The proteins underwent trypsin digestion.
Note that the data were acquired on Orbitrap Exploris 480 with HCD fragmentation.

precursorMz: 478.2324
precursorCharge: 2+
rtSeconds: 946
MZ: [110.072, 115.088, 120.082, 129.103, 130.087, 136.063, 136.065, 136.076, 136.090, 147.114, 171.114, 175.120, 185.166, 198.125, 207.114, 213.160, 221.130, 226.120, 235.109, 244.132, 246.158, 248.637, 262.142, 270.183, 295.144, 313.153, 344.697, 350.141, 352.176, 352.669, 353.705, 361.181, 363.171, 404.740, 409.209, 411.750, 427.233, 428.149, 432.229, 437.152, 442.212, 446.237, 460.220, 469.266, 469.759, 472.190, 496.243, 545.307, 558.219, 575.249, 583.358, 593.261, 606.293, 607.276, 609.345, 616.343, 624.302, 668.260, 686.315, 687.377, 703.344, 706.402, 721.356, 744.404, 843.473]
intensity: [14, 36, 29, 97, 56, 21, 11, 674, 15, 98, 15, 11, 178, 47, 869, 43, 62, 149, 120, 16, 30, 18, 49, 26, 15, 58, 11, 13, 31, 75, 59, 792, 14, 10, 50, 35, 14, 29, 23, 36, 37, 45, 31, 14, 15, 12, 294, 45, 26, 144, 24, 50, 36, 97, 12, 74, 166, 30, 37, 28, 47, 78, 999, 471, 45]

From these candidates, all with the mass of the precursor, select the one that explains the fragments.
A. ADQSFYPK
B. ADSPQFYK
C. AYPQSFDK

Candidate C. b and y ions matched in the spectrum: 1 for A, 1 for B and 9 for C.

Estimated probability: 99%
Fragment assignments: 721.356 [y(6)]; 207.114 [a(2)]; 361.181 [y(6)^2]; 136.076 [imm Y]; 496.243 [y(4)]; 624.302 [y(5)]; 226.120 [internal PQ]; 575.249 [internal PQSFD]; 235.109 [b(2)]; 147.114 [y(1)]; 129.103 [y(1)-H2O]; 607.276 [y(5)-NH3]; 352.669 [y(6)-NH3^2]; 313.153 [internal PQS]; 130.087 [y(1)-NH3]; 409.209 [y(3)]; 262.142 [y(2)]; 198.125 [internal PQ-CO]; 703.344 [y(6)-H2O]; 442.212 [b(4)-H2O]; 606.293 [y(5)-H2O]; 352.176 [y(6)-H2O^2]; 460.220 [b(4)]; 120.082 [imm F]; 432.229 [a(4)]; 244.132 [y(2)-H2O]; 295.144 [internal PQS-H2O]; 363.171 [internal QSF]
Likely interfering peptide: LVGAAVAEAR (2+), giving 175.120 [y(1)]; 213.160 [b(2)]; 246.158 [y(2)]; 270.183 [b(3)]; 446.237 [y(4)]; 545.307 [y(5)]; 616.343 [y(6)]; 744.404 [y(8)]; 843.473 [y(9)]